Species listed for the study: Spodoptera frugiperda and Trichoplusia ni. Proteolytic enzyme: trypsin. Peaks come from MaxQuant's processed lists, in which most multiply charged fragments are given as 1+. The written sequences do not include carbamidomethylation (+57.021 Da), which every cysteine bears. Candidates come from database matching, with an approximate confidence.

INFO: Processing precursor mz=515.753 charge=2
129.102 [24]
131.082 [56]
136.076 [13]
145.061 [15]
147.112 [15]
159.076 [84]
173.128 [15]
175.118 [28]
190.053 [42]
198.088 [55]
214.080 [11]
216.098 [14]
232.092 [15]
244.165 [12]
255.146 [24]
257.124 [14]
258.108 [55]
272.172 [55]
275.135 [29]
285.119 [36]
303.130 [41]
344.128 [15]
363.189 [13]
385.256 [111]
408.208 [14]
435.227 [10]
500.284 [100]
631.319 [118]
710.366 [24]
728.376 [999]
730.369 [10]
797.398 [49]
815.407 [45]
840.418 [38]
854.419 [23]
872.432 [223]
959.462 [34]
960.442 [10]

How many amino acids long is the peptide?
10 residues long.

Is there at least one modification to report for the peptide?
Modifications to report: none.

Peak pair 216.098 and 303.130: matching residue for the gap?
Observed 87.032, residue mass 87.032, matched to serine (S).

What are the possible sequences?
  ASGSPMDLPR (0.99)

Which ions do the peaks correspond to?
131.082 a2; 145.061 int(SG); 159.076 b2; 175.118 y1; 198.088 b3-H2O; 214.080 int(SGS-H2O); 216.098 b3; 232.092 int(SGS); 255.146 y2-NH3; 272.172 y2; 275.135 a4; 285.119 b4-H2O; 303.130 b4; 344.128 int(PMD); 385.256 y3; 408.208 y7^2; 500.284 y4; 631.319 y5; 710.366 y6-H2O; 728.376 y6; 797.398 y7-H2O; 815.407 y7; 854.419 y8-H2O; 872.432 y8; 959.462 y9

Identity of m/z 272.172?
The m/z 272.172 peak is y2, meaning the last 2 residues (PR), charge 1+.

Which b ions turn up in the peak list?
b2, b3 and b4.

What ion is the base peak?
m/z 728.376 corresponds to y6, i.e. the last 6 residues (PMDLPR), charge 1+.

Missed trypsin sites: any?
No.